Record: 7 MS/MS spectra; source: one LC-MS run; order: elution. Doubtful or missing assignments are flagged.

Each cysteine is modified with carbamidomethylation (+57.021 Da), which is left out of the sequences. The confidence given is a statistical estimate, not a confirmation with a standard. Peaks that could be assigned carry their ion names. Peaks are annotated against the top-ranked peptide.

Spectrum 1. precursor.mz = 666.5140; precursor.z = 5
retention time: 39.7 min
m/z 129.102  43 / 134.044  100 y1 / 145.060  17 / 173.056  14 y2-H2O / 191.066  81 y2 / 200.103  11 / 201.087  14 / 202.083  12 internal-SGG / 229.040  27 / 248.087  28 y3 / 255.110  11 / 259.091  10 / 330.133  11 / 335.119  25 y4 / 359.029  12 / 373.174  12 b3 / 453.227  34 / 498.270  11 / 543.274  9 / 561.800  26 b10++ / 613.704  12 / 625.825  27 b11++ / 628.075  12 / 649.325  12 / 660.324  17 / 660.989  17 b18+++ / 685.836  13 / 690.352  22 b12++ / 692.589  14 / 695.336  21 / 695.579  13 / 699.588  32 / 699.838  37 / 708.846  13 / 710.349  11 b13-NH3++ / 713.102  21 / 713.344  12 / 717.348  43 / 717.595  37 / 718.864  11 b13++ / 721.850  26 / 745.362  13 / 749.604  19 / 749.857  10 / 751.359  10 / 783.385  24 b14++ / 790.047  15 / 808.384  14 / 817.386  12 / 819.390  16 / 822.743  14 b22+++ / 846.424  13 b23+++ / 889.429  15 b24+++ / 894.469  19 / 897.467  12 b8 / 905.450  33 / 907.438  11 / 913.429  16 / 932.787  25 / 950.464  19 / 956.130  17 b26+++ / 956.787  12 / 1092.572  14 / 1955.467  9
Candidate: KEDLRPSAPQQEGEASKEKEEVAEEAQSGGD
ID confidence: confident
Source protein: Gamma-synuclein (SNCG, O76070)
Protein positions: 97-127

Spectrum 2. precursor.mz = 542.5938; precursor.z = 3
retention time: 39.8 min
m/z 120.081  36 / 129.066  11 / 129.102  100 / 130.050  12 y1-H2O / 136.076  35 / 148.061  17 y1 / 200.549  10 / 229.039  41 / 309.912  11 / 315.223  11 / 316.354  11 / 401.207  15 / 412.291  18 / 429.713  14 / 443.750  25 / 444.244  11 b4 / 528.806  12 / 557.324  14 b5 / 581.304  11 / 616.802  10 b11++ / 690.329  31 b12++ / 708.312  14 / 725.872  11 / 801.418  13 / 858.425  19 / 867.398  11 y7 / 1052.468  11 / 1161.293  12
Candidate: KLSDLDSETRSM[Oxidation]VE
ID confidence: probable
Source protein: Nuclear migration protein nudC (NUDC, Q9Y266)
Protein positions: 275-288

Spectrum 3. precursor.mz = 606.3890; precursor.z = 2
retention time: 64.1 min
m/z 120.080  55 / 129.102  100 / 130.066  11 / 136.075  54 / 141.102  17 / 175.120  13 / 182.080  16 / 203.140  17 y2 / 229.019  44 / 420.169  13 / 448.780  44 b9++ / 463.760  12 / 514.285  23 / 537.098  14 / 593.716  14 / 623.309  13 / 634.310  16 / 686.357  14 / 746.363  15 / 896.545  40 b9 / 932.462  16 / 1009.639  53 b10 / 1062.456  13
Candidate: KKVIVGGVDLLA
ID confidence: possible

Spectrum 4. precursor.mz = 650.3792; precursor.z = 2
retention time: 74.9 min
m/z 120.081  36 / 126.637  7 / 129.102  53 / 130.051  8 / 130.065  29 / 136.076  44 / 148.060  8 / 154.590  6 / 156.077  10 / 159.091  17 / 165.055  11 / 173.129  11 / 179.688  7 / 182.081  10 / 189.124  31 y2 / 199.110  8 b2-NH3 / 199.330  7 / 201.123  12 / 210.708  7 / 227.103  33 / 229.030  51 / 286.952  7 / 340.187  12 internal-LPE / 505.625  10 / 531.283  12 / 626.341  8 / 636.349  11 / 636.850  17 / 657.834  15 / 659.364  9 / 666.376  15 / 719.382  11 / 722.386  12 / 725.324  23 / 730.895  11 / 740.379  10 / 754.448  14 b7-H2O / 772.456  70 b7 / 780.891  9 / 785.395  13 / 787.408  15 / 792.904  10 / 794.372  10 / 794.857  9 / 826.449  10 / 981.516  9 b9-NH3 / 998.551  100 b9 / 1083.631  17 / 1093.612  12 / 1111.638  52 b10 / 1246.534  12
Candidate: KSTLQTLPEIVA
ID confidence: probable
Source protein: Mitochondrial proton/calcium exchanger protein (LETM1, O95202)
Protein positions: 434-445

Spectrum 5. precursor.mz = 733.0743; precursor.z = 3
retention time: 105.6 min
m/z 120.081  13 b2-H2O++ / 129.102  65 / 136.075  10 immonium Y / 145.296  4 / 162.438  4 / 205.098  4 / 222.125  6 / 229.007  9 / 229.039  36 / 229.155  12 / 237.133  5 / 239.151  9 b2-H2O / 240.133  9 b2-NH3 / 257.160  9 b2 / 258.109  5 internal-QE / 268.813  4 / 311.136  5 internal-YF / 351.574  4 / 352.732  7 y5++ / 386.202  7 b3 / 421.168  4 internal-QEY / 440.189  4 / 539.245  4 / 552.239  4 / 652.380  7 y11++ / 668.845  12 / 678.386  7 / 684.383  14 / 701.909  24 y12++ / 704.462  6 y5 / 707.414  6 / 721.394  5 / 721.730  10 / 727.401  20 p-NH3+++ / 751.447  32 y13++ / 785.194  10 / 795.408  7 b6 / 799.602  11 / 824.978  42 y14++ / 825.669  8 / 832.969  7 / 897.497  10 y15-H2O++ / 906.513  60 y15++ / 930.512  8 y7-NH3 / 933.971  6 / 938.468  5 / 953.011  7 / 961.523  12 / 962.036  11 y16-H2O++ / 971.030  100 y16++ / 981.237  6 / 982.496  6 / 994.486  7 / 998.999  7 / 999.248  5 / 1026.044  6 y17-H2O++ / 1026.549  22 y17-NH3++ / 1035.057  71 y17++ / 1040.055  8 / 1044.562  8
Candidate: KQEYFVVAATLQDIIRRF
ID confidence: probable

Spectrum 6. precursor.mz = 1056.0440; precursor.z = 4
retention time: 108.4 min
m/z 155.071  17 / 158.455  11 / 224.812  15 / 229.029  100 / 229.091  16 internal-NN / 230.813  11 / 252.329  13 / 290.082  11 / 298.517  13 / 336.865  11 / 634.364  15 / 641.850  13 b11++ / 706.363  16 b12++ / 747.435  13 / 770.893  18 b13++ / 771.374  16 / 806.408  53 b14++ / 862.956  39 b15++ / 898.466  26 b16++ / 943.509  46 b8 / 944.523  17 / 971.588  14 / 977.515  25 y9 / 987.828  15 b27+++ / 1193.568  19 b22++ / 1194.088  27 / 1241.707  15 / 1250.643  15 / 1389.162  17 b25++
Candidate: KEEKVTLDPELEEALASASDTELYDLAAVLGVHNLLNNP
ID confidence: probable
Source protein: Tropomodulin-2 (TMOD2, Q9NZR1)
Protein positions: 109-147

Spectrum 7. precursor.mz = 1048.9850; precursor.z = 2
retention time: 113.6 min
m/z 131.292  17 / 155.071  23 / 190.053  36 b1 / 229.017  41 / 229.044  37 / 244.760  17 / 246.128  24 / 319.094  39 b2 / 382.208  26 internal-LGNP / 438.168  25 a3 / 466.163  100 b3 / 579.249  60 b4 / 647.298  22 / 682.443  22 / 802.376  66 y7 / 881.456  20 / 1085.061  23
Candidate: [Acetyl]-M[Oxidation]EFLLGNPFSTPVGQCLE
ID confidence: probable
Source protein: TOM1-like protein 2 (TOM1L2, Q6ZVM7)
Protein positions: 1-18

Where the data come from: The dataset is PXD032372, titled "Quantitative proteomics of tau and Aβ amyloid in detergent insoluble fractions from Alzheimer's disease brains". organism=Homo sapiens. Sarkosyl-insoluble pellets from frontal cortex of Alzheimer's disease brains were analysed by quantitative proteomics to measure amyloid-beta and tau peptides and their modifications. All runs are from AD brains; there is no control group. Conditions of this sample: material: frontal cortex; clinical group: Alzheimer's disease. enzyme=Lys-N. Setup: Orbitrap Eclipse, HCD.